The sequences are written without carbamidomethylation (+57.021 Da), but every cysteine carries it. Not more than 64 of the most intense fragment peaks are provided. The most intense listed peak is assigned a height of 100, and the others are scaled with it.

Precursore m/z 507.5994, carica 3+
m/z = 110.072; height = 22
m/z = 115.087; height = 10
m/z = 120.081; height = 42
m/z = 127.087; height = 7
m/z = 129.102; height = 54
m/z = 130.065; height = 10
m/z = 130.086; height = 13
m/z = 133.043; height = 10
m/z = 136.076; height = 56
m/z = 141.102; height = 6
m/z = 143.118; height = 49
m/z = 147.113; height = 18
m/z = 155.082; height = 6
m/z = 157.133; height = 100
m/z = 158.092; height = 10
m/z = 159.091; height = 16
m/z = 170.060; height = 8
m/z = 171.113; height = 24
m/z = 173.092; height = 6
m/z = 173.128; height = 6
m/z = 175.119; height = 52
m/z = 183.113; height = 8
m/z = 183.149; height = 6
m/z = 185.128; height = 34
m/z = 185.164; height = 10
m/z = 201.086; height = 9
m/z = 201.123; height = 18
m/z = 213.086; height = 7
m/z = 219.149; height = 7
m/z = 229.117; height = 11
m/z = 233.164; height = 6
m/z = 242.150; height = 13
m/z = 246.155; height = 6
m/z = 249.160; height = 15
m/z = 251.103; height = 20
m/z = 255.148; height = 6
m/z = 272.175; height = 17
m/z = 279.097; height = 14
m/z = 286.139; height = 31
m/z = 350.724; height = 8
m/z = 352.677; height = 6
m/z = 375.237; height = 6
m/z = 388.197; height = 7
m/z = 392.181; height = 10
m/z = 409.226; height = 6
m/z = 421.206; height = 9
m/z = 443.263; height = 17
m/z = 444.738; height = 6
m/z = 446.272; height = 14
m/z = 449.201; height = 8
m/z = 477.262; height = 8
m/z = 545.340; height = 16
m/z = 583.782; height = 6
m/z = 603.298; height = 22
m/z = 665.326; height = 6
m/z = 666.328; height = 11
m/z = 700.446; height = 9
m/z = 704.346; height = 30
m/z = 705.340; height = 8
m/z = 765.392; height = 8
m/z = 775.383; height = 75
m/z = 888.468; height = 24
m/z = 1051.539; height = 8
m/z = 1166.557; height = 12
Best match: ALGIDYIATGHYAR, 99%
Modifications: none; Matched intensity: 62%; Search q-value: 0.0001; Neutral mass: 1519.776 Da
Marked peaks: 110.07 is imm H; 136.08 is imm Y; 143.12 is int LG-CO; 155.08 is int AT-H2O; 157.13 is a(2); 158.09 is y(1)-NH3; 171.11 is int LG; 173.09 is int AT; 175.12 is y(1); 185.13 is b(2); 201.12 is int ID-CO; 229.12 is int ID; 242.15 is b(3); 246.16 is y(2); 251.10 is int DY-CO; 279.10 is int DY; 286.14 is int GID; 352.68 is y(6)++; 388.20 is y(7)++; 392.18 is int IDY; 444.74 is y(8)++; 449.20 is int GIDY; 583.78 is y(10)++; 603.30 is y(5); 704.35 is y(6); 775.38 is y(7); 888.47 is y(8); 1051.54 is y(9); 1166.56 is y(10)

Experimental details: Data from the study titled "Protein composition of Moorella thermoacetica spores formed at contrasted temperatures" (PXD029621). Sample: Moorella thermoacetica ATCC 39073. The sample: strain: ATCC 39073; material: spores; treatment: sporulation at 55 °C; medium: meat liver agar; extract: total spore protein extract. Proteins were proteolysed with trypsin. The fragmentation method was HCD, and the measurements were made on Exactive Plus.